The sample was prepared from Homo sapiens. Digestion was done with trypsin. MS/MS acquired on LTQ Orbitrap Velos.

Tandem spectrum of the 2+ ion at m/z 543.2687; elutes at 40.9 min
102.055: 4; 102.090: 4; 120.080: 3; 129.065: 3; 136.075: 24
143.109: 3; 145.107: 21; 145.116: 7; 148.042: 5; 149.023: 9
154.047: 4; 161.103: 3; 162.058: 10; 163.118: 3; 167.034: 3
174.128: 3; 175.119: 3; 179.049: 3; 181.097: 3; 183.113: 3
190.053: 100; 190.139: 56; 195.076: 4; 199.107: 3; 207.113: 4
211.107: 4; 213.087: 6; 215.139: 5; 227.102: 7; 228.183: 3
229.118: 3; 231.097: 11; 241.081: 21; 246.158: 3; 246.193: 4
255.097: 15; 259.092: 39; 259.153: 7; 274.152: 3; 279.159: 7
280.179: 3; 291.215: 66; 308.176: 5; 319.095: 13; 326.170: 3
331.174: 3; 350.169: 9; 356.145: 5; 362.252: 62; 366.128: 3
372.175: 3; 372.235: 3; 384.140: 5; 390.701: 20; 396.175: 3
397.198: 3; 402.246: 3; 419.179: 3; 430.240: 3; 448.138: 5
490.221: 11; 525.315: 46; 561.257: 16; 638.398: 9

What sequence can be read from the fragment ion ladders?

The precursor's neutral mass is 1084.523 Da, given m/z 543.2687 and charge 2+.

Beginning at water plus a proton (19.018), read the y ions from the C-terminus:
y1 291.215: +272.197 = K(+144.10)
y2 362.252: +71.037 = A
y3 525.315: +163.063 = Y
y4 638.398: +113.083 = L/I
End of the y ladder to MH+: 447.13 = a gap that this step does not resolve

In the b series, reading runs from the N-terminus and begins at a proton (1.007):
b1 190.053: +189.046 = M(+15.99) with the terminal +42.01
b2 319.095: +129.042 = E
b3 448.138: +129.043 = E

The match is (+42.01)-M(+15.99)EEIYAK(+144.10) (calculated mass 1084.523 Da). Caveat: nothing in these steps tells L from I.

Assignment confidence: 99%
Annotated peaks: b1 at 190.053 | y1 at 291.215 | y2 at 362.252 | y3 at 525.315 | EE internal at 259.092 | Imm-Y at 136.075 | EE-18 internal at 241.081 | b2-64 at 255.097 | b2 at 319.095 | EE-28 internal at 231.097 | a1 at 162.058 | y4 at 638.398 | b3-64 at 384.140 | b3 at 448.138 | Imm-E at 102.055 | EEI internal at 372.175